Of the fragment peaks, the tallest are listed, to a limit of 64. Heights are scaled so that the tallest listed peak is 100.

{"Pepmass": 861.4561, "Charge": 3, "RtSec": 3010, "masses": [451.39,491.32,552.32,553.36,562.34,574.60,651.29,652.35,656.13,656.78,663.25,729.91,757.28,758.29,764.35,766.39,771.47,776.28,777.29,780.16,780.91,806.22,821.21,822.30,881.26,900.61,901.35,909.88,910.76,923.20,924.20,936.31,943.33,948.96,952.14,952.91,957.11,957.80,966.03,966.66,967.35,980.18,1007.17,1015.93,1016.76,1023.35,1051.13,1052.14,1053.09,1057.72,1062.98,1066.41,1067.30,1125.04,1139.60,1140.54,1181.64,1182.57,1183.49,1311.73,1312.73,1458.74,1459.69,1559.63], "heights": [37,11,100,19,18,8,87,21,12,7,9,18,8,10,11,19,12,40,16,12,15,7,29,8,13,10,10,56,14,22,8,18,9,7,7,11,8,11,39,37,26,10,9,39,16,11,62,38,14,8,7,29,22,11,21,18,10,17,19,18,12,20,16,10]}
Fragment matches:
552.32 y2+
651.29 y3+
909.88 b14++
776.28 b5+
1015.93 b16++
966.66 b15++
451.39 y1+
1066.41 b17++
923.20 b6+
652.35 y3+ M+1
1458.74 b10+
553.36 y2+ M+1
766.39 y11++
729.91 b10++
1311.73 b9+
562.34 b3+
936.31 y6+
777.29 b5+ M+1
1459.69 b10+ M+1
881.26 b13++
1312.73 b9+ M+1
771.47 b11-H2O++
780.16 b11++
656.13 b9++
491.32 b2+
764.35 y4+
1559.63 b11+
1007.17 b16-H2O++
663.25 b4+
924.20 b6+ M+1
757.28 y11-H2O++
574.60 b8++
1057.72 b17-H2O++
Ranked matches:
  [+304.2054]-DAATIM[+15.9949]QPYFTSN[+0.9840]GLVTK[+304.2054] [high]
Mass error: -3.7 ppm
Share of listed intensity explained: 61%
Cleavages seen: 16 of 17
Measured neutral mass: 2581.346 Da

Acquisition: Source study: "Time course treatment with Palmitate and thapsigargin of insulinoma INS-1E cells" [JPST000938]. Sample organism: Rattus rattus. Sample details: material: INS-1E insulinoma cells; strain: INS-1E. The proteins had been digested by trypsin. Tandem mass spectra were obtained on LTQ Orbitrap Velos by means of CID fragmentation. Fragments were measured at unit resolution, so match them within 0.5 m/z.